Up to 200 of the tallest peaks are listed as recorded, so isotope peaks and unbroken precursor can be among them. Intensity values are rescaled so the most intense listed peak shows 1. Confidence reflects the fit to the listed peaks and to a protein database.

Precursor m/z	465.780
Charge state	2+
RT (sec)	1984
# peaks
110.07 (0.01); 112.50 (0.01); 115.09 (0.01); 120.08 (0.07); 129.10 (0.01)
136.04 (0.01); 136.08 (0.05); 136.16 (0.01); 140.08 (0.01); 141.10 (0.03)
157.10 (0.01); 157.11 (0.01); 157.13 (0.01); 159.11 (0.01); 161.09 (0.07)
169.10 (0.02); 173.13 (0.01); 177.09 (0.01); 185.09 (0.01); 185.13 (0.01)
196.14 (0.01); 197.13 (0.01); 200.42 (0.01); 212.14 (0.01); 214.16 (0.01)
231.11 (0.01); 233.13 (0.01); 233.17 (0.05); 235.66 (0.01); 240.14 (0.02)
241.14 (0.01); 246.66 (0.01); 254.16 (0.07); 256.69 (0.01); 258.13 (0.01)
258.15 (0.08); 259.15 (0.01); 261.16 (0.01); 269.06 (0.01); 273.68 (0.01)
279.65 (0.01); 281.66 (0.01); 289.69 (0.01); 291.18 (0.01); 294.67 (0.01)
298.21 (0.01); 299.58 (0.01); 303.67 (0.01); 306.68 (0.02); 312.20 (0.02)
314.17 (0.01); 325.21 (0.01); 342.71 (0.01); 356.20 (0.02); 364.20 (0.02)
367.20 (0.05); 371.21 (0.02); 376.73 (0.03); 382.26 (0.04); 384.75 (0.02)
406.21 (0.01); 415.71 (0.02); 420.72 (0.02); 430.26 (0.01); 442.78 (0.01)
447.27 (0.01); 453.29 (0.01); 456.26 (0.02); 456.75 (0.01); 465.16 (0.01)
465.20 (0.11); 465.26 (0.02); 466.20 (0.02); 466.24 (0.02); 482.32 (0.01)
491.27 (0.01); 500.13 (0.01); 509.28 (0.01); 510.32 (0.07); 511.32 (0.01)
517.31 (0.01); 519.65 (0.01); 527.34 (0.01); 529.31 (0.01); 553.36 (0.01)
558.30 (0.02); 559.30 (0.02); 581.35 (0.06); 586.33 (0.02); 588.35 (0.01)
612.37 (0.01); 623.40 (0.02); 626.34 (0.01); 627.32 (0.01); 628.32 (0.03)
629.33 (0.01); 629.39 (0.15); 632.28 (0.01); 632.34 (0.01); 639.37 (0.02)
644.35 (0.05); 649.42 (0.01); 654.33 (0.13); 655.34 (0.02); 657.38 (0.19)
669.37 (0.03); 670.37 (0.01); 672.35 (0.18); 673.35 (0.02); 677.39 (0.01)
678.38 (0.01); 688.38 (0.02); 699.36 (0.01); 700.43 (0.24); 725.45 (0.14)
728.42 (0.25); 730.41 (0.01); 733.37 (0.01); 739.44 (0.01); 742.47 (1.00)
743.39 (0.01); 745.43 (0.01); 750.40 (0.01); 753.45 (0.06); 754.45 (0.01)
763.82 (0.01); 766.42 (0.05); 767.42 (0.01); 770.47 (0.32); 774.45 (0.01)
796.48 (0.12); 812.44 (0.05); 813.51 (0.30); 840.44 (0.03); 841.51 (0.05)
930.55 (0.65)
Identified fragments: 161.09 y2 | 774.45 y7 | 254.16 b2 | 382.26 b3 | 510.32 b4 | 657.38 b5 | 770.47 b6 | 841.51 b7 | 246.66 b4-H2O²⁺ | 639.37 b5-H2O | 753.45 b6-NH3 | 376.73 b6-H2O²⁺ | 482.32 a4 | 629.39 a5 | 742.47 a6 | 813.51 a7 | 930.55 parent | 120.08 imm. F | 511.32 b4+i | 754.45 b6-NH3+i
What it could be:
1) RPKQFIAA, probability 0.99
Modifications: none; Chemical formula: C43H71N13O10; Monoisotopic mass: 929.5447 Da; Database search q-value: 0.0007; Source protein: Palladin (PALLD, Q8WX93); Protein positions: 733-740; Species: Homo sapiens; Observed mass: 929.545 Da
Another precursor seems to contribute: YPRPGTPAA, charge 2, m/z 465.25; its peaks: 258.15 y3 | 669.37 y7 | 672.35 b6 | 766.42 y8 | 840.44 b8

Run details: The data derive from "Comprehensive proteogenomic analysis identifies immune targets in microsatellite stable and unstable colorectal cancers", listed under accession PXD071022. Species: Homo sapiens. Sample details: material: primary tumor tissue (colon); clinical group: colorectal adenocarcinoma; extract: HLA class I peptides (W6/32 immunoprecipitation). No protease was used to prepare these peptides. Acquired on Orbitrap Ascend.